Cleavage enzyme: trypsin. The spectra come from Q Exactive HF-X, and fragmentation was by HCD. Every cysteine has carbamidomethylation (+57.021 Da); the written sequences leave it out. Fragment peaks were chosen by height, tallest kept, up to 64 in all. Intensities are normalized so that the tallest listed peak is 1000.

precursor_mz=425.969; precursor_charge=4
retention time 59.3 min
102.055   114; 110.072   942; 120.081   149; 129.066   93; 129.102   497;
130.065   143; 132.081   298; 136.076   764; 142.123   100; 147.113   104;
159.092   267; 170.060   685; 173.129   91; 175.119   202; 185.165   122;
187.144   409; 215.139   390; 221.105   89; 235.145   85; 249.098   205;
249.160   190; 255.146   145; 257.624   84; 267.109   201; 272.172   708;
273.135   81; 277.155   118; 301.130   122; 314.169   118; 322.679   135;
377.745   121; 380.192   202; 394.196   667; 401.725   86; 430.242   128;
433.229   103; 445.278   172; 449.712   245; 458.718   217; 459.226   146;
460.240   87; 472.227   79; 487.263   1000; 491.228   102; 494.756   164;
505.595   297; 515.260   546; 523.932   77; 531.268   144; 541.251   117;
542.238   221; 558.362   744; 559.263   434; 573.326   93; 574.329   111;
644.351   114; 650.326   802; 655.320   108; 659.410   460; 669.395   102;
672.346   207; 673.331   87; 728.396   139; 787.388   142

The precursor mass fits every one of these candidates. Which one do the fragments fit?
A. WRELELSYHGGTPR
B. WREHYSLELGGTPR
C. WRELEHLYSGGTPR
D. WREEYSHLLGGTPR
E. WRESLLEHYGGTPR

E, that is, WRESLLEHYGGTPR. The matched b and y ions number 8 for A, 6 for B, 6 for C, 6 for D and 13 for E.

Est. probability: 99%
Annotation: 102.055 [imm(E)]; 110.072 [imm(H)]; 136.076 [imm(Y)]; 159.092 [imm(W)]; 175.119 [y1]; 249.098 [EH-H2O internal]; 255.146 [y2-NH3]; 267.109 [EH internal]; 272.172 [y2]; 273.135 [HY-CO internal]; 301.130 [HY internal]; 380.192 [LEH internal]; 394.196 [y7²⁺]; 430.242 [y4]; 449.712 [y8-H2O²⁺]; 458.718 [y8²⁺]; 472.227 [b3]; 487.263 [y5]; 505.595 [y13³⁺]; 515.260 [y9²⁺]; 531.268 [a4]; 541.251 [b4-H2O]; 542.238 [b4-NH3]; 559.263 [b4]; 644.351 [a5]; 650.326 [y6]; 655.320 [b5-NH3]; 672.346 [b5]; 787.388 [y7]